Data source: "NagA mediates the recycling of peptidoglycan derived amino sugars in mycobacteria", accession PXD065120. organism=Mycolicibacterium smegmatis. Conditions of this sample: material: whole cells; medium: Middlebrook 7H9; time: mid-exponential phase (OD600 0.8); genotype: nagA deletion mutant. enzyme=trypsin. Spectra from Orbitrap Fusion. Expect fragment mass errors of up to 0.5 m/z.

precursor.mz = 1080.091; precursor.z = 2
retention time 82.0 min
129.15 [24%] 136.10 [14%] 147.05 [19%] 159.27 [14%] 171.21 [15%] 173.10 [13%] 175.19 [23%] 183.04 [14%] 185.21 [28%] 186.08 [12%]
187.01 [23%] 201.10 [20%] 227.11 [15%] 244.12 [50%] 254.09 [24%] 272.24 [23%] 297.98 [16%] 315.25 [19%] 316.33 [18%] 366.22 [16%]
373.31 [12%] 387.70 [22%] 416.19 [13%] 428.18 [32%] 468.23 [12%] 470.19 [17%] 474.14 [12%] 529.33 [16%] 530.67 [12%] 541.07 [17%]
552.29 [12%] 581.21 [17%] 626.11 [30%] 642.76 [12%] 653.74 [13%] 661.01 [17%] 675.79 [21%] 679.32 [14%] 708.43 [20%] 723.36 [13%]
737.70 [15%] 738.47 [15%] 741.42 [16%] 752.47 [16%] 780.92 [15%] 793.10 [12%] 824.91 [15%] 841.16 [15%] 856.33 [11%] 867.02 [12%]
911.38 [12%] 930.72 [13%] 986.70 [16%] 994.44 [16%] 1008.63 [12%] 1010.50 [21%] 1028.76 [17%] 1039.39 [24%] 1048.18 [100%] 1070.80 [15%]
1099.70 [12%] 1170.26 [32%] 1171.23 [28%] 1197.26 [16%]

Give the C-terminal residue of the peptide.
Lysine [K].

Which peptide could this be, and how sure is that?
RVGDITVVAVTGTVDM[Oxidation]LTAPK
Match confidence: near certain, 99%
Lower-ranked matches: none

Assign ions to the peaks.
mz,ion
129.15,a1 or y1-H2O
147.05,y1
227.11,y2-NH3
244.12,y2
315.25,y3
416.19,y4
428.18,b4
529.33,y5
723.36,b7-H2O
741.42,b7
911.38,b9
1010.50,b10

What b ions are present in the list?
b4, b7, b9 and b10.